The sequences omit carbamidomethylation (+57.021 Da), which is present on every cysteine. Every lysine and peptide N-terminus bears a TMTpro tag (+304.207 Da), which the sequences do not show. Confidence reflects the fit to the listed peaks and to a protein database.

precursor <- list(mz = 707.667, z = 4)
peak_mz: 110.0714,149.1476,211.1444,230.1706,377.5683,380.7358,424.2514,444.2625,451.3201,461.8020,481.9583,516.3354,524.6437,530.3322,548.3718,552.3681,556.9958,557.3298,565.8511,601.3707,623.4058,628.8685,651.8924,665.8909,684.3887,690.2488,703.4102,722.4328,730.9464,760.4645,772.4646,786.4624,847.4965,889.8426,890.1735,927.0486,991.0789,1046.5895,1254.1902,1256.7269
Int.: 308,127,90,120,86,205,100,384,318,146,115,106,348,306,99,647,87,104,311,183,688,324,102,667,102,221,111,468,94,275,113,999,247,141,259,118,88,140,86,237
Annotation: 451.3201 (y1), 552.3681 (y2), 623.4058 (y3), 760.4645 (y4), 380.7358 (y4^2), 847.4965 (y5), 424.2514 (y5^2), 1046.5895 (y7), 1256.7269 (y9), 628.8685 (y9^2), 461.8020 (b3^2), 530.3322 (b4^2), 565.8511 (b5^2), 377.5683 (b5^3), 601.3707 (b6^2), 665.8909 (b7^2), 444.2625 (b7^3), 722.4328 (b8^2), 481.9583 (b8^3), 786.4624 (b9^2), 524.6437 (b9^3), 556.9958 (b10^3), 927.0486 (b12^2), 991.0789 (b13^2), 684.3887 (y10-17^2), 703.4102 (precursor-17^4), 211.1444 (int(PL)), 110.0714 (Imm-H), 557.3298 (b10^3 M+1)
Peptide: KGQHAAEIQPLAQSHATK
Est. probability: 99%
Modifications: only the fixed ones; Elemental formula: C106[13C]21H210N30[15N]6O35; Theoretical neutral mass: 2826.6286 Da; Bonds covered: 15 of 17; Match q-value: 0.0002; Protein: Myoglobin (Mb, P04247); Neutral mass: 2826.639 Da

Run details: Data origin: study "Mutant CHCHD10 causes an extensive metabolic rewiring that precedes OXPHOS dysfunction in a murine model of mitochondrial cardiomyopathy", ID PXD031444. The sample analysed here came from Mus musculus. Experimental condition: material: heart. The enzyme used for digestion was trypsin. Measured on Orbitrap Fusion Lumos (HCD).